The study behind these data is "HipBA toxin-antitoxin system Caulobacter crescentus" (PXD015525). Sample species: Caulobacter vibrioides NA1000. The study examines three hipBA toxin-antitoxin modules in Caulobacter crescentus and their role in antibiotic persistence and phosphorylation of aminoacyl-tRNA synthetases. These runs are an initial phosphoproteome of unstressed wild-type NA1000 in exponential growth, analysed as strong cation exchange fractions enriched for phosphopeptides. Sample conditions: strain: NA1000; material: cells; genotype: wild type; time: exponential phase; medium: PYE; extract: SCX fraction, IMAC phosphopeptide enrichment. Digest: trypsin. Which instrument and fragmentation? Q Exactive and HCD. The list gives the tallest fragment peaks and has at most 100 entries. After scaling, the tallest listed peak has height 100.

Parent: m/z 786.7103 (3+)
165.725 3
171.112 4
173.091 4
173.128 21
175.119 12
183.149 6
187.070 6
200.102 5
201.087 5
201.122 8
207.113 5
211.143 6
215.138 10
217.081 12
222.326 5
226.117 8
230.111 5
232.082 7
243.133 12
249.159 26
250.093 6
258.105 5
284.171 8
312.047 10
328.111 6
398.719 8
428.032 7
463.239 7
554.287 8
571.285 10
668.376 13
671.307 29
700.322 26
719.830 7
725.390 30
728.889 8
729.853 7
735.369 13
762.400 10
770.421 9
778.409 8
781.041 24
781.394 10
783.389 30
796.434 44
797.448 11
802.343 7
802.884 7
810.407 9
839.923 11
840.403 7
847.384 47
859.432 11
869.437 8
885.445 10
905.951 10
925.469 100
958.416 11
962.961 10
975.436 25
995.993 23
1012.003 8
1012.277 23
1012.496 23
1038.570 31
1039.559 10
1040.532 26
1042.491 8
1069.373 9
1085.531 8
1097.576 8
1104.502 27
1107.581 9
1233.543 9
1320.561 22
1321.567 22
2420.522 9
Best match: [+27.9949]-LREAGLGAELSEEQFEDTAHK (confidence 85%)
Mods: formylation on the N-terminus | Molecular formula: C100H156N28O38 | Monoisotopic mass: 2357.1135 Da | Precursor error: -1.9 ppm | Share of listed intensity explained: 53% | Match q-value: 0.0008 | Protein: Arginine--tRNA ligase (argS, B8H4W0) | Residues: 428-448 | Species: Caulobacter vibrioides
Marked peaks: 925.47 b9, 847.38 y7, 796.43 b8, 1038.57 b10, 725.39 b7, 1104.50 y9, 700.32 y6, 975.44 y8, 781.04 p-17(3+), 1321.57 y11 M+1, 1320.56 y11, 173.13 int. LS-28, 668.38 b6, 217.08 int. SE, 243.13 int. EL, 958.42 y8-17, 215.14 int. EL-28, 571.29 y5, 1233.54 y10, 1107.58 b11-18, 284.17 y2, 398.72 b8(2+), 554.29 b11-18(2+), 201.12 int. LS, 778.41 b8-18, 463.24 b9(2+), 230.11 int. EQ-28, 201.09 int. EA, 258.11 int. EQ, 171.11 int. GL, 173.09 int. TA